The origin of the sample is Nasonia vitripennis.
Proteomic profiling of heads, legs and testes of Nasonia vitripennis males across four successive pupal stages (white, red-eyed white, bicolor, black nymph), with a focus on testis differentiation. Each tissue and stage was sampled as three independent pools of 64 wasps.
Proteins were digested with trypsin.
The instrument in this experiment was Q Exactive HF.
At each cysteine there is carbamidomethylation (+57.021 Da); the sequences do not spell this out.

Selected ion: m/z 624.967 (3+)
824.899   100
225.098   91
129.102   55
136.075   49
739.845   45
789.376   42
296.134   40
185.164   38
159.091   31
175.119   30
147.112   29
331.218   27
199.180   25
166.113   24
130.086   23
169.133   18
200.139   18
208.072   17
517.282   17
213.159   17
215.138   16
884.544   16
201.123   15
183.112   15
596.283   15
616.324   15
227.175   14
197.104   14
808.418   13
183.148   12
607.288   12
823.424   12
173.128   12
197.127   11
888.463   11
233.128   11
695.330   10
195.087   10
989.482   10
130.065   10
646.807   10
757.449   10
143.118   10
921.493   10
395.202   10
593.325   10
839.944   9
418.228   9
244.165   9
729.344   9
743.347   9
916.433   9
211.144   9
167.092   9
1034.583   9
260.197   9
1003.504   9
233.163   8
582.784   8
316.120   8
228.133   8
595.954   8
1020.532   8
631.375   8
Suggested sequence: SHAVWEMVMNELDRR
Estimated probability: 0.90
Mods: none | Explained intensity: 41% | Cleavages seen: 7 of 14 | Taxon: Nasonia vitripennis | Order not shown by the fragments: E6-D13
Annotation:
  175.12 y1
  331.22 y2
  166.11 y2++
  646.81 y10++
  739.85 y11++
  789.38 y12++
  824.90 y13++
  595.95 y14+++
  225.10 b2
  296.13 b3
  395.20 b4
  916.43 y7-NH3
  197.10 a2
  159.09 W immonium
  596.28 y14+++ isotope